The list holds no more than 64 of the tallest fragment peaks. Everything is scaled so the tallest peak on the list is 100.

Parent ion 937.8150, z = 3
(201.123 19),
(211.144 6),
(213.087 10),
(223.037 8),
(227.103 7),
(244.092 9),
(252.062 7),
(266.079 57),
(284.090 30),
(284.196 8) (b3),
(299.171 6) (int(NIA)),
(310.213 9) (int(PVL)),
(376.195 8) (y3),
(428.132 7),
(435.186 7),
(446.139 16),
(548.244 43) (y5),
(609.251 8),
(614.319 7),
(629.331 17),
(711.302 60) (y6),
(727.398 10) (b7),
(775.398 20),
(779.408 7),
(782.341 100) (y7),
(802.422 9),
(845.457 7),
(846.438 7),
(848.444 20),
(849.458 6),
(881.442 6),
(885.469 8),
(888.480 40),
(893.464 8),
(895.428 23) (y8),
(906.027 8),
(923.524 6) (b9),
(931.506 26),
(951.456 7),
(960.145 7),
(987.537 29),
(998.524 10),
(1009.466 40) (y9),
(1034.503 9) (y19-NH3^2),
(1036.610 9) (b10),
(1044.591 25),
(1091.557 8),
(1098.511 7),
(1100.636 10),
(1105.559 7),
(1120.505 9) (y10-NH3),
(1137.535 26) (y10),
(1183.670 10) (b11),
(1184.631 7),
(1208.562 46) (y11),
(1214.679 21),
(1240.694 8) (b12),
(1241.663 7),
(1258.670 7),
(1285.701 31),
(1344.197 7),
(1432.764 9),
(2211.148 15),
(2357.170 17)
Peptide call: IGIVSQEPVLFGYSIAQNIAYGDNSR
Reliability: 0.99
Modified residues: none
Calculated monoisotopic mass: 2810.4239 Da
Explained intensity: 41%
Cleavages seen: 14 of 25
Order not shown by the fragments: I1-I3, V4-E7, P8-V9, Y13-I15, G22-D23, N24-R26

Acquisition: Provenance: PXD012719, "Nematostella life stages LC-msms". Material from Nematostella vectensis was analysed. The proteins were cleaved with trypsin. Source instrument: Q Exactive. The peak lists were processed by MaxQuant, which moves fragments of known charge to their 1+ m/z.